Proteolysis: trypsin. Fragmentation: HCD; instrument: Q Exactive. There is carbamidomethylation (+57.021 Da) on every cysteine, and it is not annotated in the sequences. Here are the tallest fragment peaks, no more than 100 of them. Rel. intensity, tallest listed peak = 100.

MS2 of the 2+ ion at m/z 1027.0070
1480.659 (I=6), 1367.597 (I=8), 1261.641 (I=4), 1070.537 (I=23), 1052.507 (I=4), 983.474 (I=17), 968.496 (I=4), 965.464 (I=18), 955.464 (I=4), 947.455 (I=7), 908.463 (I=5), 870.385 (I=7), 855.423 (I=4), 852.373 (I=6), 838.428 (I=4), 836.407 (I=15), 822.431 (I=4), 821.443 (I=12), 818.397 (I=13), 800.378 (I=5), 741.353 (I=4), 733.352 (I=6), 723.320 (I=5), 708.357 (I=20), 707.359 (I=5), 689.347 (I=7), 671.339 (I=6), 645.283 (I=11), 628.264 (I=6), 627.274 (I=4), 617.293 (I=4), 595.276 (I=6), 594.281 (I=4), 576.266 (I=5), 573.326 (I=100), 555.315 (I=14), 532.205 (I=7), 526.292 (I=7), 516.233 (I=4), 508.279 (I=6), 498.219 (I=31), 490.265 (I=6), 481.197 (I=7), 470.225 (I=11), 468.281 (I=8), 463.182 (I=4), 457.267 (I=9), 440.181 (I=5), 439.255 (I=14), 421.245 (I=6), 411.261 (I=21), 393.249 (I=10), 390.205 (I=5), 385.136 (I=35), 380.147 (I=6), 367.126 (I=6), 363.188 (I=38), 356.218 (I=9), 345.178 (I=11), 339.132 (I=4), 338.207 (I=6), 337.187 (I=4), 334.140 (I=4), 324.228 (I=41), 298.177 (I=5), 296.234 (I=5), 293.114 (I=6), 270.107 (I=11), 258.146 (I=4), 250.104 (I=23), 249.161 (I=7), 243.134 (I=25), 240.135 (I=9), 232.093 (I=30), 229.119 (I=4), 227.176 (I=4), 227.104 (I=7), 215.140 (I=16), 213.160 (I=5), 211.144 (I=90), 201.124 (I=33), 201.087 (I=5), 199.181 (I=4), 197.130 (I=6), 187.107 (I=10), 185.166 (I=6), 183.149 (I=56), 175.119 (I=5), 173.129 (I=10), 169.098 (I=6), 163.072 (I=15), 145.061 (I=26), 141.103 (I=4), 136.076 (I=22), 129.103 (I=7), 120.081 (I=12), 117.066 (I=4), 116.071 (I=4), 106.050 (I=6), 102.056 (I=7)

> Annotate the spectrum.
573.33 y_6
211.14 internal IP
183.15 internal IP-CO
324.23 internal IPI
363.19 y_4
385.14 internal PGDD
201.12 internal IS
498.22 internal PGDDI
232.09 y_3-H2O
145.06 y_2-H2O
243.13 b_2
250.10 y_3
1070.54 y_11
136.08 immonium Y
411.26 internal PIIS
965.46 b_8-H2O
983.47 b_8
215.14 a_2
163.07 y_2
836.41 b_7
555.32 y_6-H2O
439.26 b_4-H2O
818.40 b_7-H2O
120.08 immonium F
345.18 y_4-H2O
270.11 internal PGD
173.13 internal IS-CO
457.27 b_4
356.22 b_3
240.14 internal ISG-H2O
1367.60 b_12
468.28 internal PIISG
526.29 b_5-H2O
481.20 internal TSYE
102.06 a_1
689.35 b_6-H2O
380.15 internal SYE
106.05 y_1
595.28 internal PGDDIP
293.11 internal YE
338.21 b_3-H2O
440.18 internal YEF
707.36 b_6
229.12 internal DI
227.18 internal LL
199.18 internal LL-CO
258.15 internal ISG

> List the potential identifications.
ELLTSYEFPGDDIPIISGS [99%]

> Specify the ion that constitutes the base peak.
m/z 573.326, ion y_6, the last 6 residues (PIISGS), charge 1+.

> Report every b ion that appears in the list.
b2, b3, b4, b6, b7, b8 and b12.

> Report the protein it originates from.
Elongation factor Tu (AXG93_1052s1180, A0A176VVX8), residues 268 to 286 (shared; other genes: 1).